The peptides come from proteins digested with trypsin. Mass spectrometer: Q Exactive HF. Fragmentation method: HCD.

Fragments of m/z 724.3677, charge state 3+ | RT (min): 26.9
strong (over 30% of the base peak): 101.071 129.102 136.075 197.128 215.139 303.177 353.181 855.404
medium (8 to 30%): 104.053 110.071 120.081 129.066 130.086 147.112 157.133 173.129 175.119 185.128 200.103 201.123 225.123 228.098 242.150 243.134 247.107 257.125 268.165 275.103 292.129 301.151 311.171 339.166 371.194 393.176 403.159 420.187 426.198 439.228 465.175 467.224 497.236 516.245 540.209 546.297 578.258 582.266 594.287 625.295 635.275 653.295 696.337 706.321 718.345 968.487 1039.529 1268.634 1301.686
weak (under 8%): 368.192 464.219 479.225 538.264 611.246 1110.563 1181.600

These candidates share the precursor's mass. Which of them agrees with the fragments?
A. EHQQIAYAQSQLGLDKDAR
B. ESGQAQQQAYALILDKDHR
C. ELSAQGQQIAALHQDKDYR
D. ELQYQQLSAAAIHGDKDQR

D fits best.

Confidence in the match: 99%
Peak annotations: 101.071 is immonium Q; 110.071 is immonium H; 136.075 is immonium Y; 157.133 is int. AI-28; 173.129 is int. LS-28; 175.119 is y1; 185.128 is int. AI; 201.123 is int. LS; 215.139 is a2; 225.123 is b2-18; 242.150 is int. LQ; 243.134 is b2; 257.125 is int. QQ; 292.129 is int. QY; 301.151 is int. GDK; 303.177 is y2; 353.181 is b3-18; 371.194 is b3; 420.187 is int. QYQ; 516.245 is b4-18; 546.297 is y4; 718.345 is y6; 855.404 is y7; 968.487 is y8; 1039.529 is y9; 1110.563 is y10; 1181.600 is y11; 1268.634 is y12